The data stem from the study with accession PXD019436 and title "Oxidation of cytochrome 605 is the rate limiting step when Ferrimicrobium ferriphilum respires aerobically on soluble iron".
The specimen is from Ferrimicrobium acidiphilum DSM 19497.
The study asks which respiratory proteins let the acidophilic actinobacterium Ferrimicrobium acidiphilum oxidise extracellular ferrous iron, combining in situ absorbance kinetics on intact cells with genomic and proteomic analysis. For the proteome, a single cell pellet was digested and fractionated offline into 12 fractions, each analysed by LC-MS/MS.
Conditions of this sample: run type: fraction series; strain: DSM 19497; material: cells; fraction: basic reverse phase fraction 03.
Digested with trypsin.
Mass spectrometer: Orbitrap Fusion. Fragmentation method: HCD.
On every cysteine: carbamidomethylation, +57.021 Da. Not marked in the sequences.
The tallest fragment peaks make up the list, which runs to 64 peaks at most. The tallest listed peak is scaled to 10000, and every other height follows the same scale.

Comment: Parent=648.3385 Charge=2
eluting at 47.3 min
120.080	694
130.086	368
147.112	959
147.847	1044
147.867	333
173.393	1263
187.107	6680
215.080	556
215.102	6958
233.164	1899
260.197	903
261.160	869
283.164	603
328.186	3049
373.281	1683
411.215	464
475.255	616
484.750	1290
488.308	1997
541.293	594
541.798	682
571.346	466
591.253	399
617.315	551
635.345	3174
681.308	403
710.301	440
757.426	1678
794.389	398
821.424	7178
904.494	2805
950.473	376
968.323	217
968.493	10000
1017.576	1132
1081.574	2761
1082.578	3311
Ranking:
- DVIFWM(+15.99)N(+0.98)LLK | 99%
PTMs: oxidation on M6 and deamidation on N7
Molecular formula: C62H94N12O16S
Matched intensity: 90%
Backbone bonds with an ion: 8 of 9
Neutral mass: 1294.662 Da
Order not shown by the fragments: D1-V2
Explained peaks: 147.112 = y1; 260.197 = y2; 373.281 = y3; 488.308 = y4; 635.345 = y5; 821.424 = y6; 411.215 = y6²⁺; 968.493 = y7; 484.750 = y7²⁺; 1081.574 = y8; 541.293 = y8²⁺; 215.102 = b2; 328.186 = b3; 475.255 = b4; 130.086 = y1-NH3; 571.346 = y5-CH4SO; 757.426 = y6-CH4SO; 904.494 = y7-CH4SO; 1017.576 = y8-CH4SO; 187.107 = a2; 233.164 = int(IF-CO); 261.160 = int(IF); 120.080 = imm. F; 541.798 = y8²⁺+i; 1082.578 = y8+i